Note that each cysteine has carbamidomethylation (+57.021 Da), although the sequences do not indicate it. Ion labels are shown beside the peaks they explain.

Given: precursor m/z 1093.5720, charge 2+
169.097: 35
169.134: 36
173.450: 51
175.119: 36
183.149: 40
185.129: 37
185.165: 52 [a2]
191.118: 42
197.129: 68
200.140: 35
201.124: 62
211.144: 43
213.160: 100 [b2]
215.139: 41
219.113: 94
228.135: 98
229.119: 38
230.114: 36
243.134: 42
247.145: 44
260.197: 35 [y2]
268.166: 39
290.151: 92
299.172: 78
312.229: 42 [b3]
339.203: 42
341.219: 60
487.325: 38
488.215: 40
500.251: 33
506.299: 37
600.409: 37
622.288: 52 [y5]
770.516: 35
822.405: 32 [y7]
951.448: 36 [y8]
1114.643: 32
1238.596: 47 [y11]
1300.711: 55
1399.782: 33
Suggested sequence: VLVFVNYLSSIESICDSLK
P(correct): 90%
Other candidates: nothing close
Modified residues: only the fixed ones | Formula: C99H160N22O31S | Calculated monoisotopic mass: 2185.1341 Da | Precursor mass error: -2.1 ppm | Share of listed intensity explained: 21% | Neutral mass: 2185.129 Da | Stretches of unproven order: V1-L2, F4-L8, S9-I11, S13-I14, C15-S17, L18-K19

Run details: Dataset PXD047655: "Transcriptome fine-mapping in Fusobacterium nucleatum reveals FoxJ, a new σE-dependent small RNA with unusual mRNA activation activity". The sample originates from Fusobacterium nucleatum subsp. nucleatum ATCC 23726. Digestion: trypsin. Instrument used: Orbitrap Fusion. Fragmentation used: HCD.